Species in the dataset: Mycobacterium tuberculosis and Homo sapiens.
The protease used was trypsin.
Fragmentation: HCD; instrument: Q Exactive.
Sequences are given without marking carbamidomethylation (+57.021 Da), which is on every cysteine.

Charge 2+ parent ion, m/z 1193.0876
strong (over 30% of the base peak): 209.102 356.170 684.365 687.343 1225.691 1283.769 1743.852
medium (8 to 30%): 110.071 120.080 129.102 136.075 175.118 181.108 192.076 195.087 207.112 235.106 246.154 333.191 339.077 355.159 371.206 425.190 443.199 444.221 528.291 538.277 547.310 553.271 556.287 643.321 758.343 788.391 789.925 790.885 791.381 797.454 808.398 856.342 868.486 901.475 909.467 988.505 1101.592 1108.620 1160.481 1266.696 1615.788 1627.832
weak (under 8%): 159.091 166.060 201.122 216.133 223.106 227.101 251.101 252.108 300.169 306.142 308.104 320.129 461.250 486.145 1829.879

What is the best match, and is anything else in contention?
AHFSISN(deam)SAEDPFIAIHAESKL (0.99)

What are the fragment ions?
y5 at 547.310; y6 +H at 684.365; y7 +I at 797.454; y8 +A at 868.486; y11 +PFI at 1225.691; y15 at 1627.832; y17 +SN(deam) at 1829.879; b2 +AH at 209.102; b3 +F at 356.170; b4 +S at 443.199; b5 +I at 556.287; b6 +S at 643.321; b7 +N(deam) at 758.343; b11 at 1160.481; b4-H2O at 425.190; b5-H2O at 538.277; a2 at 181.108; a5 at 528.291; internal SI at 201.122; internal FS-CO at 207.112; internal SK at 216.133; internal FS at 235.106; H immonium at 110.071; F immonium at 120.080

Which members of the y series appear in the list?
y5, y6, y7, y8, y11, y15 and y17.

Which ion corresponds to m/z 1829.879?
The identity of the m/z 1829.879 peak is y17: the last 17 residues (SNSAEDPFIAIHAESKL), charge 1+.

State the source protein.
Pancreatic alpha-amylase (AMY2A, P04746, Homo sapiens), residues 490 to 511 (not unique: other genes encoding it, 2).